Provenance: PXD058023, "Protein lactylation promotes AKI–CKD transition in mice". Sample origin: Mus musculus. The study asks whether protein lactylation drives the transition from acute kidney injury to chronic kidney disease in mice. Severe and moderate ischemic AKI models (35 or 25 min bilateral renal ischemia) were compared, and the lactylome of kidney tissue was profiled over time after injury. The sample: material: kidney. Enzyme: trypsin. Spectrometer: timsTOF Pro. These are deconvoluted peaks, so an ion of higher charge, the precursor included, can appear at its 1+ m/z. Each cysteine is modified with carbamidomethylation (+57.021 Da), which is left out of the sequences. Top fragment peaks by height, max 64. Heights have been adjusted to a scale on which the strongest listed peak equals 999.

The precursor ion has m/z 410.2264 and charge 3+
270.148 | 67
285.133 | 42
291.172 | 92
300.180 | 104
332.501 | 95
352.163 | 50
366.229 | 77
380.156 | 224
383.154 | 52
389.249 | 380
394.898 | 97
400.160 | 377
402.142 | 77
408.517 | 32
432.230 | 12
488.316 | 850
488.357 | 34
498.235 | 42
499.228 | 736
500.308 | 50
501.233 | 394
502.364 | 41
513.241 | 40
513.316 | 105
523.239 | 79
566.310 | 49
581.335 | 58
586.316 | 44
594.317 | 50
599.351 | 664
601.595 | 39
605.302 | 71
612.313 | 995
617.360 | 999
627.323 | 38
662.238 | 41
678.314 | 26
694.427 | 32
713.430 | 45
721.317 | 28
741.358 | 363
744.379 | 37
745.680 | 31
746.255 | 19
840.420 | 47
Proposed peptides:
1. FHDVLEVK[hydroxyisobutyryl]R [90%]
Error: -3.1 ppm
Explained intensity: 72%
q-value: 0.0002
Species: Mus musculus
Observed mass: 1227.657 Da
Stretches of unproven order: F1-H2, K8-R9
Peak labels: 285.13 = b2, 300.18 = y4-H2O(2+), 352.16 = int(HDV), 389.25 = y2, 400.16 = b3, 488.32 = y3, 499.23 = b4, 599.35 = y4-H2O, 612.31 = b5, 617.36 = y4, 741.36 = b6, 840.42 = b7